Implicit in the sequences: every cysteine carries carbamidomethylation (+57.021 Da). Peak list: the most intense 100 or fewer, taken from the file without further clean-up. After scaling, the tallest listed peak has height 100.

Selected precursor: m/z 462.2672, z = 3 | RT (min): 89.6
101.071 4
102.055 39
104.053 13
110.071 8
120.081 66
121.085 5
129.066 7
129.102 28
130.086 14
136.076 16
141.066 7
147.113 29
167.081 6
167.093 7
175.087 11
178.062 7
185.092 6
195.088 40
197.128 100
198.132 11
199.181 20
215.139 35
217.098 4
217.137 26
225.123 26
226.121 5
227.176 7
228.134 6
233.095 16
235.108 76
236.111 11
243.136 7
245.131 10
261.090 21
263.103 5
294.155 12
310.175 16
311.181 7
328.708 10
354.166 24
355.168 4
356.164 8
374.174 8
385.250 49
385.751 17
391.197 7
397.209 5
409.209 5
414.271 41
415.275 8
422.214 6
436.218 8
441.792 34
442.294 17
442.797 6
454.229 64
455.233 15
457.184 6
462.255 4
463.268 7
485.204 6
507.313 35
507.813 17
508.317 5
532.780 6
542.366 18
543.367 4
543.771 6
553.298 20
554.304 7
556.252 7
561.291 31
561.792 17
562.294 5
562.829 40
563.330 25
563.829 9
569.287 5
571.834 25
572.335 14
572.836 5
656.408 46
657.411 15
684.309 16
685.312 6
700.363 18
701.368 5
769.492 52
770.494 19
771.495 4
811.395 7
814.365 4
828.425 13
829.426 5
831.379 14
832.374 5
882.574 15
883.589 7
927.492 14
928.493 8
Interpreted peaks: 147.11 -> y1; 414.27 -> y4; 542.37 -> y5; 656.41 -> y6; 328.71 -> y6++; 769.49 -> y7; 385.25 -> y7++; 882.57 -> y8; 441.79 -> y8++; 507.31 -> y9++; 571.83 -> y10++; 243.14 -> b2; 129.10 -> y1-H2O; 130.09 -> y1-NH3; 562.83 -> y10-H2O++; 225.12 -> b2-H2O; 354.17 -> b3-H2O; 485.20 -> b4-H2O; 102.06 -> a1; 215.14 -> a2; 356.16 -> int LEM-H2O; 374.17 -> int LEM; 104.05 -> imm(M); 355.17 -> b3-H2O 13C; 385.75 -> y7++ 13C; 415.28 -> y4 13C; 442.29 -> y8++ 13C; 442.80 -> y8++ 13C2; 507.81 -> y9++ 13C; 508.32 -> y9++ 13C2; 543.37 -> y5 13C; 563.33 -> y10-H2O++ 13C; 563.83 -> y10-H2O++ 13C2; 572.34 -> y10++ 13C; 572.84 -> y10++ 13C2; 657.41 -> y6 13C; 770.49 -> y7 13C; 771.50 -> y7 13C2
Suggested sequence: Q[+0.9840]LEMILNKPGLK
Assignment confidence: almost certain
Alternatives: nothing close
Mods: deamidation on Q1 | Formula: C62H109N15O18S | Theoretical neutral mass: 1383.7796 Da | Matched intensity: 46% | Cleavages seen: 8 of 11 | Measured neutral mass: 1383.780 Da
Likely co-fragmented peptide: DFGHVQFVGSYK/3 at m/z 461.90, with 263.10 -> b2; 310.18 -> y2; 397.21 -> y3; 454.23 -> y4; 457.18 -> b4; 553.30 -> y5; 556.25 -> b5; 684.31 -> b6; 700.36 -> y6; 828.43 -> y7; 831.38 -> b7; 927.49 -> y8

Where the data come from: Organism: Homo sapiens. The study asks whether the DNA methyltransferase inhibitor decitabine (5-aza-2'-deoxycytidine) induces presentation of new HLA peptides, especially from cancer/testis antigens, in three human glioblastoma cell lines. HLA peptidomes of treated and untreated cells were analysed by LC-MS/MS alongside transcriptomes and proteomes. The sample: material: glioblastoma cell line cells. Fragmentation mode: HCD.